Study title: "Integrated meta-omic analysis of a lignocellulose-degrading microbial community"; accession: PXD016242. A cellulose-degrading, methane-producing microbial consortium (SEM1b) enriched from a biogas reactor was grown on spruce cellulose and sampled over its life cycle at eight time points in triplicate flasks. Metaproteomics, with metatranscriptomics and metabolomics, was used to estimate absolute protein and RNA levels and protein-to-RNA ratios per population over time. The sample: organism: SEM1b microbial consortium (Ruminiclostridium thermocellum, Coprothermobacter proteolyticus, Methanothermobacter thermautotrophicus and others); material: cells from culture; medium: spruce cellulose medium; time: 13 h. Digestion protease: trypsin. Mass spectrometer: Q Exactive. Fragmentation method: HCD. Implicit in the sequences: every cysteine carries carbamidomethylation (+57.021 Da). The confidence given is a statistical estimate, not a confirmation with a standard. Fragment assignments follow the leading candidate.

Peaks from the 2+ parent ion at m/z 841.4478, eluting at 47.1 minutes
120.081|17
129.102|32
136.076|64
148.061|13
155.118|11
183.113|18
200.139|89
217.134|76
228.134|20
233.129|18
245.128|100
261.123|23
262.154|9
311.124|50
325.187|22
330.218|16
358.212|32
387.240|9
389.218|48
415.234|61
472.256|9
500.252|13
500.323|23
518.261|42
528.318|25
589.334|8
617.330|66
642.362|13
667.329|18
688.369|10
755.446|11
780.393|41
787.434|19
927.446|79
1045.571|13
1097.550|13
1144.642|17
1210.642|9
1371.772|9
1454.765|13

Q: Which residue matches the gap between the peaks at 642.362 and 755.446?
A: The difference is 113.084, which corresponds to leucine or isoleucine (L/I), residue mass 113.084.

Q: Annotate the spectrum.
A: {"a2": 200.139, "y7": 927.446, "PYKEV internal": 617.330, "immonium Y": 136.076, "PFIG internal": 415.234, "y2": 311.124, "PYK internal": 389.218, "PYKE internal": 518.261, "PYKEVY internal": 780.393, "LPF internal": 358.212, "PFIGI internal": 528.318, "b3": 325.187, "b2": 228.134, "y5": 667.329, "immonium F": 120.081, "y1": 148.061, "y9": 1097.550, "b6": 642.362, "y12": 1454.765, "b7": 755.446, "b4": 472.256, "y10": 1210.642, "b12": 1371.772}

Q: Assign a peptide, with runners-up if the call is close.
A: NLPFIGIPYKEVYE
Certainty: very high

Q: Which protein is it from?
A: Hypoxanthine phosphoribosyltransferase (hpt, B5Y900, Coprothermobacter proteolyticus), residues 169 to 182.

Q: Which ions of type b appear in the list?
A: b2, b3, b4, b6, b7 and b12.

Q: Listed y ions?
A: y1, y2, y5, y7, y9, y10 and y12.